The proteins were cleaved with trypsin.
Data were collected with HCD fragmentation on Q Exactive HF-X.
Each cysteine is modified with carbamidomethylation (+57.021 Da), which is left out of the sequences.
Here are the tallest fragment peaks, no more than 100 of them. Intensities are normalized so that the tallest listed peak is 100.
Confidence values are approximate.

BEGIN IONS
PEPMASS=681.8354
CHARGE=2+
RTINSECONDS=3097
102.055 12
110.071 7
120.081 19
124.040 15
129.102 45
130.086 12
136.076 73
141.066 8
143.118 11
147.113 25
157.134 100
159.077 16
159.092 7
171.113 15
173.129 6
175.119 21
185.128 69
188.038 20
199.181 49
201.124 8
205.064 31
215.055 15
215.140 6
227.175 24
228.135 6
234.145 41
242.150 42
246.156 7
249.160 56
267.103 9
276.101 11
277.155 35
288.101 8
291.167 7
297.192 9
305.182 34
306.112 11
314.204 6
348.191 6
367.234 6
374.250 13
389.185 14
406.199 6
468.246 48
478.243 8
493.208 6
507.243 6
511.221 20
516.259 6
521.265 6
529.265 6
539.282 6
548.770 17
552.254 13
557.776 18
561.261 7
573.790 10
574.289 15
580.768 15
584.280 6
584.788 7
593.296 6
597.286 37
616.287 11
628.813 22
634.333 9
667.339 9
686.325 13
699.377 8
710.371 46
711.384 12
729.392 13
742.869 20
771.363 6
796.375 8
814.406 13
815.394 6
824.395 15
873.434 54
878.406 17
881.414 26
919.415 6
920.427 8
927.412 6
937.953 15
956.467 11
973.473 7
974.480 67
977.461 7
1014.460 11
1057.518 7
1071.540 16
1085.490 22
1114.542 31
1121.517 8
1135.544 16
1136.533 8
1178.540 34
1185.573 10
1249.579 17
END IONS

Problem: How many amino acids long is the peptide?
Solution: Residues: 12.

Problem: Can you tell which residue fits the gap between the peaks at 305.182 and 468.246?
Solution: gap=163.064; residue=tyrosine (Y); residue mass=163.063

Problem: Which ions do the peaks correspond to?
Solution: 157.134 [a2]; 136.076 [imm(Y)]; 185.128 [b2]; 974.480 [y8]; 249.160 [internal YL-CO]; 873.434 [y7]; 468.246 [y4]; 710.371 [y6]; 129.102 [y1-H2O]; 242.150 [b3]; 234.145 [y2]; 597.286 [y5]; 277.155 [internal YL]; 305.182 [y3]; 1178.540 [y10]; 1114.542 [y10-CH4SO]; 205.064 [internal GM(ox)]; 147.113 [y1]; 1249.579 [y11]; 159.077 [internal AS]; 580.768 [y10-H2O++]; 389.185 [b4]; 552.254 [y9-H2O++]; 102.055 [imm(E)]; 130.086 [y1-NH3]; 956.467 [y8-H2O]; 276.101 [internal AGM(ox)]; 306.112 [internal GM(ox)T]; 616.287 [y11-H2O++]; 1185.573 [y11-CH4SO]; 141.066 [internal AS-H2O]; 1121.517 [y9]; 288.101 [internal GM(ox)T-H2O]; 561.261 [y9++]; 1057.518 [y9-CH4SO]; 406.199 [internal YLE]; 529.265 [y9-CH4SO++]; 507.243 [internal TYLE]

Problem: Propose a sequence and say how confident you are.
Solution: LAGM(ox)TYLEYASK (0.99)

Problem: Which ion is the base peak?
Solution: It is a2 at m/z 157.134: the first 2 residues (LA), charge 1+, minus CO.

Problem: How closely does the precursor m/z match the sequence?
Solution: m/z calculated: 681.8341. Resulting error: +1.9 ppm.

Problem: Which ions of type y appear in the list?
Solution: y1, y2, y3, y4, y5, y6, y7, y8, y9, y10 and y11.

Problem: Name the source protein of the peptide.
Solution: Uncharacterized protein (Esi_0367_0013, D7FZG1), residues 10 to 21.